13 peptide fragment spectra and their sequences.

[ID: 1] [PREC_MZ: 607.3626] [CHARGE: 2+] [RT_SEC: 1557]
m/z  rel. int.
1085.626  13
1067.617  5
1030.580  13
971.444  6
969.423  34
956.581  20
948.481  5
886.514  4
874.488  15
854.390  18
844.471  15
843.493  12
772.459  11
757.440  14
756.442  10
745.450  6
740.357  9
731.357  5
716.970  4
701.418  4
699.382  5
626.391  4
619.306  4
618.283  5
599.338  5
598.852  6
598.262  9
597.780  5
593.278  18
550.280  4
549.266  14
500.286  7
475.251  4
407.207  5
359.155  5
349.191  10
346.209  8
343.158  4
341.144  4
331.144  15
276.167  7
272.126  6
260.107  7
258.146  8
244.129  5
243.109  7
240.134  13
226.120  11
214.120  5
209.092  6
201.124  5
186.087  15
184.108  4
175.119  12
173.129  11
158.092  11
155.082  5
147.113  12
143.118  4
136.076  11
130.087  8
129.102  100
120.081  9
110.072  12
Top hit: KELAALLEAQK - very high, 99%
Stretches of unproven order: A9-Q10
Interpreted peaks: {"y1-H2O": 129.10, "y1-NH3": 130.09, "y1": 147.11, "b2-H2O": 240.13, "b2": 258.15, "y3": 346.21, "y4": 475.25, "prec-NH3 2+": 598.85, "b6": 626.39, "y6": 701.42, "y7": 772.46, "y8": 843.49, "y9": 956.58, "b10": 1067.62, "y10": 1085.63}

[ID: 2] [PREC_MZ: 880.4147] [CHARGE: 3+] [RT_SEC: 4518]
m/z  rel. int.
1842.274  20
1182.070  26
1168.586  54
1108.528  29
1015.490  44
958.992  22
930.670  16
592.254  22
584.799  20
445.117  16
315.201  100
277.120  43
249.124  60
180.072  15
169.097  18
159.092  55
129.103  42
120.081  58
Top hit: EFFWNVEEDFKPAPEC(cam)WIPAK - high, 90%
Stretches of unproven order: E1-F2, N5-K11, P12-I18, P19-K21
Interpreted peaks: {"imm(F)": 120.08, "y1-H2O": 129.10, "imm(W)": 159.09, "internal-PA": 169.10, "a2": 249.12, "b2": 277.12, "y3": 315.20, "y10 2+": 584.80, "b4-H2O": 592.25, "y17 2+": 1015.49, "y18 2+": 1108.53, "y10": 1168.59, "y19 2+": 1182.07}

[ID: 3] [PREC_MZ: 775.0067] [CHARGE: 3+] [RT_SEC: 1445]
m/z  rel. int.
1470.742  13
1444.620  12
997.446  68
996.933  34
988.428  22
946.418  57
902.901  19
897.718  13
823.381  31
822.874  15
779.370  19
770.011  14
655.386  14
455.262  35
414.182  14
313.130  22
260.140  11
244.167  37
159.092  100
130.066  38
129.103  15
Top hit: GSWTSC(cam)SSSSHDNFQSLPNPK - high, 90%
Stretches of unproven order: G1-W3, C6-S7, S8-L17, P18-N19, P20-K21
Interpreted peaks: {"y1-H2O": 129.10, "imm(W)": 159.09, "y2": 244.17, "b3-H2O": 313.13, "b4-H2O": 414.18, "y4": 455.26, "y14 2+": 779.37, "y16 2+": 902.90, "y17 2+": 946.42, "y18-NH3 2+": 988.43, "y18 2+": 996.93}

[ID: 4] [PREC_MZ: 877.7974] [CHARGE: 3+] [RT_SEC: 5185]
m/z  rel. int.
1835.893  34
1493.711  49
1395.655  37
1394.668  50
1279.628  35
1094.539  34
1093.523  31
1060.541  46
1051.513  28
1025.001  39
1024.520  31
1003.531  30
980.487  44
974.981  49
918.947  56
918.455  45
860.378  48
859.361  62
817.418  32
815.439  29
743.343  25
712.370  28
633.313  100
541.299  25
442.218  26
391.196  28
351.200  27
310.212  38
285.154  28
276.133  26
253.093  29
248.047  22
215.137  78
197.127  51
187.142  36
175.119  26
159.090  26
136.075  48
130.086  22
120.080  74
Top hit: ITIANAVIGADVVDWLYTHVEGFK - high, 90%
Stretches of unproven order: I1-T2, I3-A6, G9-V12, W15-L16, T18-E21, G22-K24
Interpreted peaks: {"imm(F)": 120.08, "y1-NH3": 130.09, "imm(Y)": 136.08, "imm(W)": 159.09, "a2": 187.14, "b2-H2O": 197.13, "b2": 215.14, "internal-NAV": 285.15, "b3-H2O": 310.21, "y3": 351.20, "y7": 817.42, "y16 2+": 918.46, "y17 2+": 974.98, "y8": 980.49, "y18 2+": 1024.52, "y19-NH3 2+": 1051.51, "y10": 1279.63, "y11": 1394.67, "y12": 1493.71, "y16": 1835.89}

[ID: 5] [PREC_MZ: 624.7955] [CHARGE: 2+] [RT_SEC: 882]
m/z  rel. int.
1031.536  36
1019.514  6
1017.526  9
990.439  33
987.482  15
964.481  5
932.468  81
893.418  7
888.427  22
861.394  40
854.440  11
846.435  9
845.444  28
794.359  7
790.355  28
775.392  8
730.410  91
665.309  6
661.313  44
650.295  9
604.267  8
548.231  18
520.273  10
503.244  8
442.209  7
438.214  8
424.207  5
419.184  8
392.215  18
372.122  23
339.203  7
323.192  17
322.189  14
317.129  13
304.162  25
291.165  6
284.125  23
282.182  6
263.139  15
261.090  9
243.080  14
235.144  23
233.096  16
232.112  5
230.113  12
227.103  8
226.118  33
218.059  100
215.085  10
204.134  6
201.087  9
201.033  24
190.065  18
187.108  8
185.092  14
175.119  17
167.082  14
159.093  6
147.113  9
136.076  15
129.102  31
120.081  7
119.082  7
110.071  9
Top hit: GC(cam)VSDPLQTSGK - very high, 99%
Stretches of unproven order: G1-C2, P6-L7
Interpreted peaks: {"y1-H2O": 129.10, "y1": 147.11, "y2-NH3": 187.11, "a2": 190.07, "y2": 204.13, "b2": 218.06, "y3": 291.17, "b3": 317.13, "internal-PLQ": 339.20, "y4": 392.22, "y5-NH3": 503.24, "y5": 520.27, "y7": 730.41, "y8": 845.44, "y9": 932.47, "y10": 1031.54}

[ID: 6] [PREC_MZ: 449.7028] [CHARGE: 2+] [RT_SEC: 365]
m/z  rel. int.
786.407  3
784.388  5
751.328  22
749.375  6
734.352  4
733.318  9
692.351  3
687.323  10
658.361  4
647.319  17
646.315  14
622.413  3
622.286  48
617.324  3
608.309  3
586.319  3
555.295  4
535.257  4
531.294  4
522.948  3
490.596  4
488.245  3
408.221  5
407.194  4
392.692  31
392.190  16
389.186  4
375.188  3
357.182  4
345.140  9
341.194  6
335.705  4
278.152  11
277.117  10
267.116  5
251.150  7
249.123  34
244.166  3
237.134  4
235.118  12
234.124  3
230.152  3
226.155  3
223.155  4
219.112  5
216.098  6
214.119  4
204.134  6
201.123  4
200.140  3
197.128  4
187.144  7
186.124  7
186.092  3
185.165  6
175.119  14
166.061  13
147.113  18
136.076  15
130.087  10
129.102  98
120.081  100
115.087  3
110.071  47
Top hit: FESQEMK - very high, 99%
Stretches of unproven order: none
Interpreted peaks: {"imm(F)": 120.08, "y1-H2O": 129.10, "y1-NH3": 130.09, "y1": 147.11, "a2": 249.12, "b2": 277.12, "y2": 278.15, "internal-ESQ": 345.14, "y3-H2O": 389.19, "y3": 407.19, "y4": 535.26, "y5": 622.29, "y6-H2O": 733.32, "y6": 751.33}

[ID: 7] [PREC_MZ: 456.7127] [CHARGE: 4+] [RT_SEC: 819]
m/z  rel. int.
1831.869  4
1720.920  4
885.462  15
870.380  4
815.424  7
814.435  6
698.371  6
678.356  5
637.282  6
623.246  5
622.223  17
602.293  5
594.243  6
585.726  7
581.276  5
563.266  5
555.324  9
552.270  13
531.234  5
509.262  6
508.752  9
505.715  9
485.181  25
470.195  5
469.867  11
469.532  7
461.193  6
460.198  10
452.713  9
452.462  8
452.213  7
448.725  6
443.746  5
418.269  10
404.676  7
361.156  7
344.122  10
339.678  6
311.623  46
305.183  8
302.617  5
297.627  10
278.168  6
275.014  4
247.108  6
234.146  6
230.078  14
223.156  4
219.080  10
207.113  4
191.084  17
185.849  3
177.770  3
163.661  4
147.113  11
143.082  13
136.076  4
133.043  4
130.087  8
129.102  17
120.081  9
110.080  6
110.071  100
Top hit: HSMEHVSMAC(cam)VHLASK - very high, 99%
Stretches of unproven order: H1-E4
Interpreted peaks: {"imm(H)": 110.07, "y1-H2O": 129.10, "y1-NH3": 130.09, "imm(C(cam))": 133.04, "y1": 147.11, "internal-SM-CO": 191.08, "internal-SM": 219.08, "y2": 234.15, "y5 2+": 278.17, "b5-H2O 2+": 302.62, "y3": 305.18, "b5 2+": 311.62, "b6 2+": 361.16, "b7 2+": 404.68, "y4": 418.27, "prec-H2O 4+": 452.21, "prec-NH3 4+": 452.46, "prec-NH3 4+ isotope": 452.71, "b8-H2O 2+": 461.19, "b12 3+": 469.53, "b12 3+ isotope": 469.87, "b8 2+": 470.20, "b4": 485.18, "b9 2+": 505.72, "y9 2+": 508.75, "y10 2+": 552.27, "y5": 555.32, "b10 2+": 585.73, "y7": 814.44, "y8": 885.46}

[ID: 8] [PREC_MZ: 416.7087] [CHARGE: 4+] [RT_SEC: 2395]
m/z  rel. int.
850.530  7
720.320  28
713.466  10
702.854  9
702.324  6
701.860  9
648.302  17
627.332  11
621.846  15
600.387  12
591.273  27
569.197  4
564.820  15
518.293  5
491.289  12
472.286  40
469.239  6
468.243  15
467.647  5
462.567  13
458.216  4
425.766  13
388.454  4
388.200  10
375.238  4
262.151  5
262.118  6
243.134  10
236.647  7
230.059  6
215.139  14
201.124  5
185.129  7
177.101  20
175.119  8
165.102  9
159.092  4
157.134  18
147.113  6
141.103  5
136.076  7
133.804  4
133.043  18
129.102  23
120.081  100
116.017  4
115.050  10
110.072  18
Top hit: GGFC(cam)NFMHLKPISR - very high, 99%
Stretches of unproven order: none
Interpreted peaks: {"imm(H)": 110.07, "b2": 115.05, "imm(F)": 120.08, "imm(C(cam))": 133.04, "y1": 175.12, "internal-IS": 201.12, "y4 2+": 236.65, "b3": 262.12, "y2": 262.15, "y3": 375.24, "y12 4+": 388.20, "y12 4+ isotope": 388.45, "y7 2+": 425.77, "y11 3+": 468.24, "y4": 472.29, "y8 2+": 491.29, "y9 2+": 564.82, "y5": 600.39, "y10 2+": 621.85, "y11 2+": 701.86, "y6": 713.47, "y7": 850.53}

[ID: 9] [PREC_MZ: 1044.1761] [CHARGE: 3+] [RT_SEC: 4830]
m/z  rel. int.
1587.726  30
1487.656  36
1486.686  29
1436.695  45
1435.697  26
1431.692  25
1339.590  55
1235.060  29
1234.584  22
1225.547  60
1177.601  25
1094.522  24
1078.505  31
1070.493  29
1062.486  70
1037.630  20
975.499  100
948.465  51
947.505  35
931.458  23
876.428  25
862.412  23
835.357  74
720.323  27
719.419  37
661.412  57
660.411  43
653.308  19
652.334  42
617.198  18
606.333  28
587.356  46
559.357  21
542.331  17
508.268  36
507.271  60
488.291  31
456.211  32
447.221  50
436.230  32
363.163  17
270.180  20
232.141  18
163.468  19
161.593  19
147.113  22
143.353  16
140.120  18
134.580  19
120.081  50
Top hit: VGLFAVC(cam)DIPAGTELTFNYNLDC(cam)LGNEK - high, 90%
Stretches of unproven order: V1-L3, F4-A5, C7-D8, P10-L15, N20-L21, C23-L24, G25-E27
Interpreted peaks: {"imm(F)": 120.08, "y1": 147.11, "b3": 270.18, "y4": 447.22, "internal-PAGTE": 456.21, "b5": 488.29, "b6": 587.36, "y6": 720.32, "y7": 835.36, "b8": 862.41, "a9": 947.51, "b9": 975.50, "y9": 1062.49, "y19 2+": 1078.51, "y10": 1225.55, "y11": 1339.59, "y12": 1486.69, "y13": 1587.73}

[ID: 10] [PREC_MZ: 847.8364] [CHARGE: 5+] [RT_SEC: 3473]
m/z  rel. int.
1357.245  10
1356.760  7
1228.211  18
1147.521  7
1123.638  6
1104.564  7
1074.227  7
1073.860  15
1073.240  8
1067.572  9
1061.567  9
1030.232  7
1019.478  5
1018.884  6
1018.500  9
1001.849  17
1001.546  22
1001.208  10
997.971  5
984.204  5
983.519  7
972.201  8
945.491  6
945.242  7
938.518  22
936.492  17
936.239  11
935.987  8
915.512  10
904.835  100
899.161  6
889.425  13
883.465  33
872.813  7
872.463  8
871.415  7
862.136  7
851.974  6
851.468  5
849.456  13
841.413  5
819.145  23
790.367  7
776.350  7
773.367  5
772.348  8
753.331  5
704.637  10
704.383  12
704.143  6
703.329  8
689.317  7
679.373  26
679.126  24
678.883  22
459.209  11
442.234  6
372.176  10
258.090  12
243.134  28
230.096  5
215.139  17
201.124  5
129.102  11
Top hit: IEESPFSVEESSTTPC(cam)PLLTGGRPLPTLEVKPPDRPSSK - high, 90%
Stretches of unproven order: I1-E2, P5-F6, P15-C16, P17-K31, P32-K39
Interpreted peaks: {"y1-H2O": 129.10, "a2": 215.14, "internal-PC(cam)-CO": 230.10, "b2": 243.13, "internal-PC(cam)": 258.09, "b3": 372.18, "y8 2+": 442.23, "b4": 459.21, "internal-PFSVEE": 689.32, "b6": 703.33, "b7-H2O": 772.35, "b7": 790.37, "y23 3+": 819.15, "b8-H2O": 871.42, "y8": 883.47, "b8": 889.43, "y25 3+": 904.84, "y26 3+": 938.52, "y27 3+": 972.20, "y28 3+": 1001.21, "y28 3+ isotope": 1001.55, "y29 3+": 1030.23, "y30 3+": 1073.24, "b10": 1147.52, "y23 2+": 1228.21, "y25 2+": 1356.76}

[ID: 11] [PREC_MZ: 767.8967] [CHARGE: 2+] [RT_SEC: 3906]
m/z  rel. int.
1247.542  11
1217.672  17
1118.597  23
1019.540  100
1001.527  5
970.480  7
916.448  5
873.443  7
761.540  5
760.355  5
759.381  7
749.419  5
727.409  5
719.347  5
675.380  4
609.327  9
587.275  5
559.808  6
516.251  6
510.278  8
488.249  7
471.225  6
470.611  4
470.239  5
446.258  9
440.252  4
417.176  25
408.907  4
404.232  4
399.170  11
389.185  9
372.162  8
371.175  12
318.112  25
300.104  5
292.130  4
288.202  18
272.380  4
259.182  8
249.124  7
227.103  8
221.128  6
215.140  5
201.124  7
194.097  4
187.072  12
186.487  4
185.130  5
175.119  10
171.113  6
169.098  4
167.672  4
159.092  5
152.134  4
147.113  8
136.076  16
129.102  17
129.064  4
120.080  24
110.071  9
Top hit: EGMVVPESFLGLEK - high, 90%
Stretches of unproven order: E1-G2, P6-L10, G11-E13
Interpreted peaks: {"imm(F)": 120.08, "y1-H2O": 129.10, "y1": 147.11, "internal-LG": 171.11, "b2": 187.07, "internal-PE": 227.10, "b3-H2O": 300.10, "b3": 318.11, "a4": 389.19, "b4-H2O": 399.17, "b4": 417.18, "y4": 446.26, "y9 2+": 510.28, "b5": 516.25, "y10 2+": 559.81, "prec-NH3 2+": 759.38, "y9-H2O": 1001.53, "y9": 1019.54, "y10": 1118.60, "y11": 1217.67}

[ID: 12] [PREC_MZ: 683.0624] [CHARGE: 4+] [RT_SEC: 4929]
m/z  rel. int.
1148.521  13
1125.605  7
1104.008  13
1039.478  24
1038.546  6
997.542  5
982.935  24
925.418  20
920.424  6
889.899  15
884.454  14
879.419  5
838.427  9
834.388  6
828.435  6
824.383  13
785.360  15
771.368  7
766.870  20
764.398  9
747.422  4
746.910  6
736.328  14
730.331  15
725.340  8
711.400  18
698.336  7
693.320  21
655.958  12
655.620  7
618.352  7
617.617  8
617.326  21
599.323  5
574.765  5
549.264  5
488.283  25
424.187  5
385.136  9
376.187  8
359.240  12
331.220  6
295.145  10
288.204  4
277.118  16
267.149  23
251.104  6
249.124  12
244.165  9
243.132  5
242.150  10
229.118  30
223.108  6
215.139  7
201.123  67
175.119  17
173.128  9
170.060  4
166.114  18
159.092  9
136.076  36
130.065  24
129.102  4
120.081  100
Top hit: DLFFELDAMDHLESFIAEC(cam)DRR - very high, 99%
Stretches of unproven order: D1-L2, L12-D20
Interpreted peaks: {"imm(F)": 120.08, "y2 2+": 166.11, "y1": 175.12, "a2": 201.12, "internal-EL-CO": 215.14, "b2": 229.12, "internal-EL": 243.13, "internal-FE-CO": 249.12, "internal-FF-CO": 267.15, "internal-FE": 277.12, "internal-FF": 295.15, "y2": 331.22, "b3": 376.19, "internal-FFE": 424.19, "y16 3+": 655.62, "y16 3+ isotope": 655.96, "y17 3+": 693.32, "y11 2+": 698.34, "y18 3+": 736.33, "y12 2+": 766.87, "y19 3+": 785.36, "y13 2+": 824.38, "y20 3+": 834.39, "y14 2+": 889.90, "y15 2+": 925.42, "y16 2+": 982.94, "y17 2+": 1039.48, "y18 2+": 1104.01}

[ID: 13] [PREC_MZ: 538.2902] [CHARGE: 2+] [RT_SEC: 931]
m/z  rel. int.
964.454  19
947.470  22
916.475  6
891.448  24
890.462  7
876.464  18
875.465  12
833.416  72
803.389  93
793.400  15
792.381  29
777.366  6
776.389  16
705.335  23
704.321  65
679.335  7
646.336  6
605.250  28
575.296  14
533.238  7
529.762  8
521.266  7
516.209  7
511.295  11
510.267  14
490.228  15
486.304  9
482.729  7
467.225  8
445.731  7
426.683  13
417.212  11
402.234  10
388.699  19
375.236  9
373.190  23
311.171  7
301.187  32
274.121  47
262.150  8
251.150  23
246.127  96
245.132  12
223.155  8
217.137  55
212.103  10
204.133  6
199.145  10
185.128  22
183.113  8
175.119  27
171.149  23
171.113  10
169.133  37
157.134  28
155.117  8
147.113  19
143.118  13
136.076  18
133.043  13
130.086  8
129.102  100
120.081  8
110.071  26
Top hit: KGPFC(cam)PTLR - high, 90%
Stretches of unproven order: P6-L8
Interpreted peaks: {"imm(F)": 120.08, "imm(C(cam))": 133.04, "y1": 175.12, "y7 2+": 445.73, "y4": 486.30, "y5": 646.34, "y6": 793.40, "y7": 890.46, "y8": 947.47}

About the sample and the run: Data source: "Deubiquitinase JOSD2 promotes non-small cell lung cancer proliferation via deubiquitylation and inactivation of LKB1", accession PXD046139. Sample origin: Homo sapiens. Experimental condition: material: cell lysate affinity pull-down. Digestion of the proteins employed trypsin. Tandem mass spectra were obtained on Q Exactive Plus by means of HCD fragmentation.